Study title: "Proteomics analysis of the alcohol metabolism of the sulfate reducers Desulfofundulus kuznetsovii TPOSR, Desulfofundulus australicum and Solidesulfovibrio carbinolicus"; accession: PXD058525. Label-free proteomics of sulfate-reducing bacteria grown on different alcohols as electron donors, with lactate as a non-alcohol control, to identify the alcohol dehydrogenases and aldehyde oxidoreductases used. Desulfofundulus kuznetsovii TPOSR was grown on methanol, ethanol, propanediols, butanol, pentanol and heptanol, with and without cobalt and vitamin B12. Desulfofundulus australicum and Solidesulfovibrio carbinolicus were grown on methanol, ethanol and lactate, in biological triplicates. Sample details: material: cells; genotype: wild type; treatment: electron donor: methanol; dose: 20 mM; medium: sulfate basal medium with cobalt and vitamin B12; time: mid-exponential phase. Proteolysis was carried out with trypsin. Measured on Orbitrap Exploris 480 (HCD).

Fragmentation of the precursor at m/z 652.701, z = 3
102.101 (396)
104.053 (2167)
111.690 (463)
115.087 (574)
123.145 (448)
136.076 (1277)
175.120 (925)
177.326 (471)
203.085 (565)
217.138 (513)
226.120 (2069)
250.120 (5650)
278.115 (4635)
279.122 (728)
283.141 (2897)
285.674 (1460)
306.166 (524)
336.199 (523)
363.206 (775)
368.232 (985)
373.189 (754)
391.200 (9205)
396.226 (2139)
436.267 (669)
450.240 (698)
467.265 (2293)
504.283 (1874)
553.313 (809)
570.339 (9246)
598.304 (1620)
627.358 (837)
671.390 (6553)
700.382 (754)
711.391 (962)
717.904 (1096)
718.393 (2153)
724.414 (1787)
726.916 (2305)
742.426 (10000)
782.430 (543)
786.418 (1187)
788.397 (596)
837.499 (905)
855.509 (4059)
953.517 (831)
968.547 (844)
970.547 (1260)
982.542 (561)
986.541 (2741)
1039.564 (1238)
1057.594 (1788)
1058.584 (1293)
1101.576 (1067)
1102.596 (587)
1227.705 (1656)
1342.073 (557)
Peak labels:
175.12 → y(1)
570.34 → y(5)
285.67 → y(5)(2+)
671.39 → y(6)
336.20 → y(6)(2+)
742.43 → y(7)
855.51 → y(8)
986.54 → y(9)
1057.59 → y(10)
1227.71 → y(12)
726.92 → y(14)(2+)
278.12 → b(2)
391.20 → b(3)
504.28 → b(4)
786.42 → b(7)
970.55 → b(9)
1101.58 → b(10)
553.31 → y(5)-NH3
724.41 → y(7)-H2O
837.50 → y(8)-H2O
968.55 → y(9)-H2O
1039.56 → y(10)-H2O
717.90 → y(14)-H2O(2+)
718.39 → y(14)-NH3(2+)
373.19 → b(3)-H2O
711.39 → b(6)-H2O
953.52 → b(9)-NH3
250.12 → a(2)
363.21 → a(3)
203.09 → int(AM)
226.12 → int(PQ)
283.14 → int(PQG)
396.23 → int(IPQG)
467.27 → int(PQGLA)
598.30 → int(PQGLAM)
104.05 → immonium M
136.08 → immonium Y
Peptide: NYLIPQGLAMLATPANLR (99%)
Mods: none
Monoisotopic mass: 1955.0663 Da
Matched intensity: 88%
Bonds covered: 12 of 17
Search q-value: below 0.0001
Protein match: Large ribosomal subunit protein bL9 (rplI, A0A4P6HLC9)
Location: 28-45
Order taken from the database: N1-Y2, P5-Q6, P14-L17